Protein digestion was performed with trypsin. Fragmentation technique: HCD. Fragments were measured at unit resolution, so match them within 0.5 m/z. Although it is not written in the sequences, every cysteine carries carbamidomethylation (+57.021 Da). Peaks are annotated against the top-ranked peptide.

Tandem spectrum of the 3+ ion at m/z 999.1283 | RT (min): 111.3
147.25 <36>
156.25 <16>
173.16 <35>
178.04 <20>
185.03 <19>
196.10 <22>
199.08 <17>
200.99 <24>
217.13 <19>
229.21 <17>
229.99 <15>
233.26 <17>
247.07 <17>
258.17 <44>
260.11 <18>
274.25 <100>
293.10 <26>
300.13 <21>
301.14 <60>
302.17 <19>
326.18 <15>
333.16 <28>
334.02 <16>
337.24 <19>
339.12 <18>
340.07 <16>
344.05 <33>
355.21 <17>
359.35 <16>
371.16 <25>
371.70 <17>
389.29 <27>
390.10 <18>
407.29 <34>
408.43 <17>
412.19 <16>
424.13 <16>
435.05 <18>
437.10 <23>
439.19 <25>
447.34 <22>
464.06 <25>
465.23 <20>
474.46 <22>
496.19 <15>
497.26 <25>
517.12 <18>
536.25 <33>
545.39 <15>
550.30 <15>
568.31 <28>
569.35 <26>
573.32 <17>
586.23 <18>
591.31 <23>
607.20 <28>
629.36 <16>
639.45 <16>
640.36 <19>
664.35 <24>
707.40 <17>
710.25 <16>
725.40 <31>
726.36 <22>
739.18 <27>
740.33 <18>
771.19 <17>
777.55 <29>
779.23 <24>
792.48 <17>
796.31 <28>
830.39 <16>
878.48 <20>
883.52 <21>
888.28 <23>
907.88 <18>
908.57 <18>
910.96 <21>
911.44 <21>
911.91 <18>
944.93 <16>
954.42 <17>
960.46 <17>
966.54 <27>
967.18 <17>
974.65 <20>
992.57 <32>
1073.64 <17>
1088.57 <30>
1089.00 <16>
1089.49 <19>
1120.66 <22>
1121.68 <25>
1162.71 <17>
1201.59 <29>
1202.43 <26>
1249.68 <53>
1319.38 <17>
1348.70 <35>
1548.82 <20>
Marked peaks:
- 147.25: y_1
- 173.16: b_2
- 260.11: y_2
- 301.14: b_3
- 389.29: y_3-H2O or y_6 2+
- 407.29: y_3
- 464.06: b_4
- 536.25: y_4
- 607.20: b_5-NH3
- 664.35: y_5
- 777.55: y_6
- 779.23: b_7-NH3
- 796.31: b_7
- 878.48: y_7
- 954.42: y_16 2+
- 992.57: y_8
- 1088.57: b_9
- 1120.66: y_9
- 1201.59: b_10
- 1202.43: b_10 M+1
- 1249.68: y_10
- 1548.82: y_13
Best candidate: GDQYCGDYELFVEAVEQNTLQEFLK
Reliability: 0.99
Elemental formula: C133H195N31O46S
Mass error: +1.3 ppm
Explained intensity: 28%
Bond coverage: 17 of 24
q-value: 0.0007
Residues whose order the peaks leave open: G1-D2, C5-D7, Y8-E9, F11-V12, E13-V15